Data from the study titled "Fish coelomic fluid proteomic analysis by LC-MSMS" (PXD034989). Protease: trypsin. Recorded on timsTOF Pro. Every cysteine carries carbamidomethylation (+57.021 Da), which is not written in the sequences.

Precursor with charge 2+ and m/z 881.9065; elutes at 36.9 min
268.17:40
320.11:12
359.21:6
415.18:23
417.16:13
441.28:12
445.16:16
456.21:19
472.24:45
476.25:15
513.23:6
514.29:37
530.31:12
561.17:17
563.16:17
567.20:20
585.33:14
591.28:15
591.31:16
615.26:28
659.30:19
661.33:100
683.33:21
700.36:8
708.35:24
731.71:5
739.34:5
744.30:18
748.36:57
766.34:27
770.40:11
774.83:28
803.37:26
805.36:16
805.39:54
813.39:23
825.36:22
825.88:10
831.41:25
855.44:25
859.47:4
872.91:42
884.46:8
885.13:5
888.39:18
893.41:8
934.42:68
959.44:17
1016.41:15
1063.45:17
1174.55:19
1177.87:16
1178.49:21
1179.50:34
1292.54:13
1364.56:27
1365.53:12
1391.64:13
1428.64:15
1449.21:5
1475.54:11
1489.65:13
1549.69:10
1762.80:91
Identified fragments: {"476.25": "y4", "661.33": "y6 +AN", "748.36": "y7 +S", "805.39": "y8 +G", "934.42": "y9 +E", "1063.45": "y10 +E", "1178.49": "y11 +D", "1364.56": "y13 +DA", "774.83": "y15++ +AL", "825.36": "y16++ +T", "514.29": "b5", "585.33": "b6 +A", "700.36": "b7 +D", "1489.65": "b15", "766.34": "y15-NH3++", "268.17": "b3-H2O", "872.91": "parent-H2O++", "1762.80": "parent", "415.18": "LDAD internal", "445.16": "ADEE internal"}
Matches:
  ITALDADEEGSANSDVR (confident)
Elemental formula: C70H115N21O32
Precursor error: -1.8 ppm
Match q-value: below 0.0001
Protein match: Cadherin-1 (LOC115167390, A0A674EMI0)
Residues: 290-306
Observed mass: 1761.798 Da